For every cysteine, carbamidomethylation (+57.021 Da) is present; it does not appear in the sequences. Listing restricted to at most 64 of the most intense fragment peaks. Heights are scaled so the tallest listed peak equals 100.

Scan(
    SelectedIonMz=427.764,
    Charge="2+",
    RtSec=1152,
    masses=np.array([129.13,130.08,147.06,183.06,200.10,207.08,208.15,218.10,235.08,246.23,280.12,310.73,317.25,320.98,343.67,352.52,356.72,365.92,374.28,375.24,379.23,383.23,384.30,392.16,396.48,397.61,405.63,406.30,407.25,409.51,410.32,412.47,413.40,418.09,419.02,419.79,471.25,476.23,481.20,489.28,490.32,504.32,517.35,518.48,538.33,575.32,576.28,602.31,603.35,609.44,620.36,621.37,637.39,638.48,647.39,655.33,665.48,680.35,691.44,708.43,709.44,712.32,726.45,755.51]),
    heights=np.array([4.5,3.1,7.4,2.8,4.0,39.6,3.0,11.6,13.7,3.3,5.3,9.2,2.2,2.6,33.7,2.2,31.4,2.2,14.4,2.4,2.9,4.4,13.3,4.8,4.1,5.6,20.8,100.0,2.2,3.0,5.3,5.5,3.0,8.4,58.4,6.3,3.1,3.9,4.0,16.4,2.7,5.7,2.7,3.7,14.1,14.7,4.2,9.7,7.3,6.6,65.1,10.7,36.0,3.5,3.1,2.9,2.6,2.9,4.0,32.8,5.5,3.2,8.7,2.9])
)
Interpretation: [Carbamyl]-RVAPAVAK
Posterior probability: 80%
Alternatives: other, probability 20%
Measured neutral mass: 853.513 Da
Marked peaks: 129.13 [y1-H2O], 147.06 [y1], 218.10 [y2], 317.25 [y3], 419.02 [precursor-H2O^2+], 538.33 [b5], 620.36 [b6-NH3], 621.37 [b6-NH3 13C], 637.39 [b6], 655.33 [y7], 691.44 [b7-NH3], 708.43 [b7], 709.44 [b7 13C]

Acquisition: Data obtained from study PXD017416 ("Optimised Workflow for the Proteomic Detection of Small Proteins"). Sample origin: Bacillus subtilis subsp. subtilis str. 168. Experimental condition: strain: 168 trp+; material: cells; extract: Lys-C digest; method: LTQ Orbitrap Elite, CID. Fragmentation | CID. Fragment m/z values are accurate only to about 0.5.